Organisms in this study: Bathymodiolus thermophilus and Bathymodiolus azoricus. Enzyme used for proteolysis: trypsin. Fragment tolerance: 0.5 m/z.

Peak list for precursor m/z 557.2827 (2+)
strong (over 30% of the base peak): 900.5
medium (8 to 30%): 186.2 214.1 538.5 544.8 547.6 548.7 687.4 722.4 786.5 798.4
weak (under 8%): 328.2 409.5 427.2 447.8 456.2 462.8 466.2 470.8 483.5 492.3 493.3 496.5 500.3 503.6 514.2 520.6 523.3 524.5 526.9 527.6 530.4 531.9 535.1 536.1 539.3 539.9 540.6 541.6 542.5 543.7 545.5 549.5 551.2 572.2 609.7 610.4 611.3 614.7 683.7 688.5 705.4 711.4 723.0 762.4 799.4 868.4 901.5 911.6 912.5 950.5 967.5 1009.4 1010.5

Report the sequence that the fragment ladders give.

The neutral mass of the precursor (m/z 557.2827, 2+) is 1112.551 Da.

With water plus a proton (19.018) as the starting point, the y ladder from the C-terminus reads:
y? 572.2: +553.2 = unidentified residues
y? 687.4: +115.2 = D
y? 786.5: +99.1 = V
y? 900.5: +114.0 = N
Last y -> MH+ (whole peptide): 213.1 = a gap that could be G + R, or N + V

b ladder, read from the N-terminal end, beginning with a proton (1.007):
b2 214.1: +213.1 = a gap that could be G + R, or N + V
b3 328.2: +114.1 = N
b4 427.2: +99.0 = V
b6 705.4: +278.2 = a gap that could be D + Y, or F + M, or M + M(+15.99)
b7 868.4: +163.0 = Y
b8 967.5: +99.1 = V
From the end of the b ladder to the whole peptide (MH+, less water): 128.0 = K/Q

Between the cleavages of b 705.4 and y 572.2, by the precursor mass: 163.0 = Y

Together the steps give [gap 213.1]NVDYYV(K/Q), with each open stretch written as its mass.

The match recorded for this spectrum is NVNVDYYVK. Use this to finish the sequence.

NV accounts for the 213.1 gap (calc. 213.111).
Whole peptide: calculated 1112.550 Da, measured 1112.551.

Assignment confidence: firm, 99%
Fragment assignments:
a(2)	186.2
b(2)	214.1
b(3)	328.2
b(4)	427.2
a(5)	514.2
y(4)	572.2
y(5)	687.4
y(5) isotope	688.5
b(6)	705.4
y(6)	786.5
b(7)	868.4
y(7)	900.5
y(7) isotope	901.5
b(8)	967.5